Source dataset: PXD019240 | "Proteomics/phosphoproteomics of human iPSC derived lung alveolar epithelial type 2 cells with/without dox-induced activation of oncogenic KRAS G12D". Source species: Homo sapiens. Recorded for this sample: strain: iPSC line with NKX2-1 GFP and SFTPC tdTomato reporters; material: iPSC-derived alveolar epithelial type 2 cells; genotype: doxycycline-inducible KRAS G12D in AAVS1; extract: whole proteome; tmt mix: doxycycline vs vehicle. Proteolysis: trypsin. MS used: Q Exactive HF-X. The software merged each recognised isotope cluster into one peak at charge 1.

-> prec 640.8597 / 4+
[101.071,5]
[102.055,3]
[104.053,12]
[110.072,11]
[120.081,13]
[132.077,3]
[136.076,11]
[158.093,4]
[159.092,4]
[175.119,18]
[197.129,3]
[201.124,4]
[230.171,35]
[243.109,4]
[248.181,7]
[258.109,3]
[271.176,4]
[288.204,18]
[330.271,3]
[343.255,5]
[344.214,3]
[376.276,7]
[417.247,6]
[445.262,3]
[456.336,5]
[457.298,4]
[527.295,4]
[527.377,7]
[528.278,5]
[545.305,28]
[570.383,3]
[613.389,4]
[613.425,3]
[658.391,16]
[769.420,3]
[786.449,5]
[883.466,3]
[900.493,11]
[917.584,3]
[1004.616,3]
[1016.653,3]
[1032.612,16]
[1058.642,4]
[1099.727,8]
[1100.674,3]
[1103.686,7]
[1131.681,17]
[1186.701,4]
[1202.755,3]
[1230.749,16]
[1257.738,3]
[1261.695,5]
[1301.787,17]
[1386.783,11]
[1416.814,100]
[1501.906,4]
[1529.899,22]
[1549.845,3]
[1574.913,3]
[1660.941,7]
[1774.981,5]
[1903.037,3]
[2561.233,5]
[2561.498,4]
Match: DSDK(+229.16)K(+229.16)VVADLMNQIQELR (confident, 99%)
Modified residues: a TMT 6/10/11-plex tag on K4 and a TMT 6/10/11-plex tag on K5; Formula: C104[13C]8H192N28[15N]2O35S; Monoisotopic mass: 2559.4096 Da; Share of listed intensity explained: 72%; Protein match: Kinesin-like protein KIF15 (KIF15, Q9NS87); Taxon: Homo sapiens; Neutral mass: 2559.410 Da
Fragment annotation: 1416.814 = b9, 230.171 = whole tag, 545.305 = y4, 1529.899 = b10, 175.119 = y1, 288.204 = y2, 1131.681 = b6, 1301.787 = b8, 658.391 = y5, 1032.612 = b5, 1230.749 = b7, 104.053 = Imm-M, 900.493 = y7, 1103.686 = a6, 1660.941 = b11, 417.247 = y3, 1774.981 = b12, 528.278 = y4-NH3, 101.071 = Imm-Q, 786.449 = y6, 158.093 = y1-NH3, 527.295 = y4-H2O, 243.109 = int(NQ), 271.176 = y2-NH3, 1501.906 = a10, 917.584 = int(SDK(+229.16)K(+229.16)), 883.466 = y7-NH3, 258.109 = int(QE), 102.055 = Imm-E, 769.420 = y6-NH3, 1202.755 = a7, 1004.616 = a5, 1903.037 = b13